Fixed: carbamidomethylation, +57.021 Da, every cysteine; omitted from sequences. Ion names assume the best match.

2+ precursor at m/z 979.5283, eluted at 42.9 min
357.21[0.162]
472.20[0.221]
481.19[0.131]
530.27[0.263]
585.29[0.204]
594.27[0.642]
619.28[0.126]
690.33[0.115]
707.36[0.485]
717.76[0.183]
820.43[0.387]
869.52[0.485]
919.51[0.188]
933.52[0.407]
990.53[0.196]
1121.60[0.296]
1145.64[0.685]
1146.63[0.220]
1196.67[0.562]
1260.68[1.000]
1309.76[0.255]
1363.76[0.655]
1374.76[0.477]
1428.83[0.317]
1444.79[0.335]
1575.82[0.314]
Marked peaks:
530.27,y5-CH4SO
585.29,b6
594.27,y5
690.33,y6-NH3
707.36,y6
820.43,y7
869.52,y8-CH4SO
933.52,y8
1121.60,b11-NH3
1146.63,y10
1260.68,y11
1309.76,y12-CH4SO
1444.79,y13
Candidate: IDGVEALNNVLLIGM(ox)TNR, 0.90
Chemical formula: C83H144N24O28S
Precursor error: +6.0 ppm
Bond coverage: 8 of 17
Precursor neutral mass: 1957.042 Da
Order not shown by the fragments: I1-E5, N9-V10, G14-R18

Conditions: Sample origin: Arabidopsis thaliana. The sample: strain: Col-0; time: 2.5 weeks growth; medium: soil, 16 hour photoperiod. Digestion protease: trypsin. Which instrument? Q Exactive.